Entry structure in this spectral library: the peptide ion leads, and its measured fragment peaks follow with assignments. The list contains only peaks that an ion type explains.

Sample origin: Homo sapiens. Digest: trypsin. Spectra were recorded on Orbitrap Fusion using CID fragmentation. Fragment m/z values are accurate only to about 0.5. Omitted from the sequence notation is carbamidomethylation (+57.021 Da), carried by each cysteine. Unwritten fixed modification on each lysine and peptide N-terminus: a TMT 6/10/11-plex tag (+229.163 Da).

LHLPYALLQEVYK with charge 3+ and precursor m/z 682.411
376.2: 20 y1
519.7: 19 b7++
539.3: 51 y2
540.3: 20 y2 isotope
575.9: 22 b8++
638.4: 14 y3
639.7: 25 b9++
676.8: 14 precursor-H2O+++
704.7: 82 b10++
754.2: 100 b11++
767.4: 17 y4
827.0: 9 b12-NH3++ or b12-H2O++
835.4: 12 b12++ or b5-H2O
895.5: 6 y5
Match confidence: secure

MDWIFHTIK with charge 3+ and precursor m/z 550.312
376.2: 18 y1
377.2: 3 y1 isotope
489.4: 12 y2
490.3: 3 y2 isotope
530.2: 13 b6++
544.4: 100 precursor-H2O+++
580.8: 12 b7++
587.6: 9 y7++
590.4: 15 y3
637.4: 53 b8++
775.4: 8 b4
922.5: 7 b5
923.5: 3 b5 isotope
Match confidence: secure